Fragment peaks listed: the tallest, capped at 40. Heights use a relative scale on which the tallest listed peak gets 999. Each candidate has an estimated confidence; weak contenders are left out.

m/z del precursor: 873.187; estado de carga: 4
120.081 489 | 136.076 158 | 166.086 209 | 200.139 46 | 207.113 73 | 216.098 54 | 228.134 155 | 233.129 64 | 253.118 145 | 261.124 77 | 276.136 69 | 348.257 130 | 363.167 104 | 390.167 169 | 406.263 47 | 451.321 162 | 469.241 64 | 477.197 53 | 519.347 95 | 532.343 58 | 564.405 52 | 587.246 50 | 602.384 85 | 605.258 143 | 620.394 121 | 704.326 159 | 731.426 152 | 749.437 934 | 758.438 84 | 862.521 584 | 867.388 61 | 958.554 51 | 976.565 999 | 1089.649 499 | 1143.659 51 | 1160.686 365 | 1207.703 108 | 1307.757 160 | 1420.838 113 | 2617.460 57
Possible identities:
1) [TMTpro]-TLTEINIAFLPYESQVYSLDSADSFQSF, 0.90
Modified residues: a TMTpro tag on the N-terminus; Molecular formula: C154[13C]7H238N32[15N]2O52; Theoretical neutral mass: 3488.7200 Da; Cleavages seen: 12 of 27; Taxon: Rattus norvegicus; Precursor neutral mass: 3488.719 Da; Cleavage: one end was not made by the enzyme
Explained peaks:
120.081 489 imm(F) | 136.076 158 imm(Y) | 166.086 209 y1 | 200.139 46 IN-CO internal | 207.113 73 ? | 216.098 54 SQ internal | 228.134 155 IN internal | 233.129 64 PY-CO internal | 253.118 145 y2 | 261.124 77 PY internal | 276.136 69 FQ internal | 348.257 130 ? | 363.167 104 y3-H2O | 390.167 169 PYE internal | 406.263 47 b1 | 451.321 162 ? | 469.241 64 ? | 477.197 53 PYES internal | 519.347 95 b2 | 532.343 58 ? | 564.405 52 ? | 587.246 50 ? | 602.384 85 b3-H2O | 605.258 143 PYESQ internal | 620.394 121 b3 | 704.326 159 PYESQV internal | 731.426 152 b4-H2O | 749.437 934 b4 | 758.438 84 ? | 862.521 584 b5 | 867.388 61 ? | 958.554 51 b6-H2O | 976.565 999 b6 | 1089.649 499 b7 | 1143.659 51 b8-NH3 | 1160.686 365 b8 | 1207.703 108 ? | 1307.757 160 b9 | 1420.838 113 b10 | 2617.460 57 ?

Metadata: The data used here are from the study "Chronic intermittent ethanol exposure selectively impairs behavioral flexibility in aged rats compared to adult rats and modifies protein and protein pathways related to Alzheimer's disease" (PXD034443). The sample material stems from Rattus norvegicus. Recorded for this sample: material: hippocampus; time: young adult (8 weeks old at start); tmt mix: ethanol gavage and water gavage rats; fraction: 3. Peptides were generated by digestion with trypsin. The instrument used was Q Exactive HF.